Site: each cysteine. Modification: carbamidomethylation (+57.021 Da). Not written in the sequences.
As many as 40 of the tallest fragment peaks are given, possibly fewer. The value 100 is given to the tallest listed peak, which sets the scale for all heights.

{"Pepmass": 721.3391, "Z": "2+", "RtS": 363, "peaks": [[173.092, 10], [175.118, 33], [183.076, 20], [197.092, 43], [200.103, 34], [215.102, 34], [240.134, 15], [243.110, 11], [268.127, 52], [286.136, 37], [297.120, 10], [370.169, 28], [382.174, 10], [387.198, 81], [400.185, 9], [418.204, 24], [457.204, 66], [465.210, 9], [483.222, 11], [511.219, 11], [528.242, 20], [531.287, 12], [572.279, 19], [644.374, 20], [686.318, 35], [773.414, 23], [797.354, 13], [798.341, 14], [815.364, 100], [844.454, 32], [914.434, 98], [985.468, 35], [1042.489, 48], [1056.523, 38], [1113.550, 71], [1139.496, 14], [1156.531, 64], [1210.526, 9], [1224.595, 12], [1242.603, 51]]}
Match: [Acetyl]-ATANGAVENGQPDR, firm, 99%
Modifications: acetylation on the N-terminus | Theoretical neutral mass: 1440.6593 Da | Error: +3.0 ppm | Backbone bonds with an ion: 10 of 13 | Precursor neutral mass: 1440.664 Da | Residues the ladder does not order: A1-T2, G10-Q11, P12-D13
Ions assigned: 815.364 -> y7 | 914.434 -> y8 | 387.198 -> y3 | 457.204 -> b5 | 1156.531 -> y11 | 268.127 -> b3-H2O | 1042.489 -> y10 | 197.092 -> b2-H2O | 286.136 -> b3 | 985.468 -> y9 | 686.318 -> y6 | 215.102 -> b2 | 175.118 -> y1 | 370.169 -> y3-NH3 | 528.242 -> b6 | 572.279 -> y5 | 1139.496 -> y11-NH3 | 798.341 -> y7-NH3 | 797.354 -> y7-H2O | 511.219 -> b6-NH3 | 243.110 -> internal ANG | 382.174 -> b4-H2O | 173.092 -> internal TA | 400.185 -> b4
Another precursor seems to contribute: AQEGPDAEIIGGER [z=2] - 200.103 -> b2 | 418.204 -> y4 | 483.222 -> b5 | 531.287 -> y5 | 644.374 -> y6 | 773.414 -> y7 | 844.454 -> y8 | 1056.523 -> y10 | 1113.550 -> y11 | 1242.603 -> y12

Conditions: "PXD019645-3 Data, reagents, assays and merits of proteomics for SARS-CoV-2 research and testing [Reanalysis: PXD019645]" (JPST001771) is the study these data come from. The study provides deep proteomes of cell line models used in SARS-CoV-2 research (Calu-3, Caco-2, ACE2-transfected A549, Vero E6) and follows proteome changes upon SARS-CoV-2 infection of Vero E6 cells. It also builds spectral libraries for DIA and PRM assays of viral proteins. Recorded for this sample: material: cells. Peptides were generated by digestion with trypsin. Instrument | Orbitrap Fusion Lumos.